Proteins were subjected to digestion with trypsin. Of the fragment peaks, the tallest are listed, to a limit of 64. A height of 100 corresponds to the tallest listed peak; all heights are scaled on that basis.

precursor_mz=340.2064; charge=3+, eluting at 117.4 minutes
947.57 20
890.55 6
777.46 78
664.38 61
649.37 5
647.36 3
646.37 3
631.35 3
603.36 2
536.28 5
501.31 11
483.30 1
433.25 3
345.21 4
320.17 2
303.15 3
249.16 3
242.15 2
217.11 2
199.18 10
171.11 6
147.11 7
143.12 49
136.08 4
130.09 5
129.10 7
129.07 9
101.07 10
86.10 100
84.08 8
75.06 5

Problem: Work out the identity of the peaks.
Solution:
147.11  y1 +K
345.21  y3 +PT
501.31  y4 +R
664.38  y5 +Y
777.46  y6 +I
890.55  y7 +I
947.57  y8 +G
129.07  b2 +AG
242.15  b3 +I
129.10  y1-H2O
130.09  y1-NH3
483.30  y4-H2O
646.37  y5-H2O
647.36  y5-NH3
101.07  a2
143.12  internal-GI-CO
171.11  internal-GI
320.17  internal-YR
433.25  internal-IYR
84.08  K-NH3 immonium
86.10  L/I immonium
136.08  Y immonium

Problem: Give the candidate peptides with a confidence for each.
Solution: AGIIYRPTK, probability 99%

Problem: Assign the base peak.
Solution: At m/z 86.10: L/I immonium, corresponding to the immonium ion of leucine or isoleucine.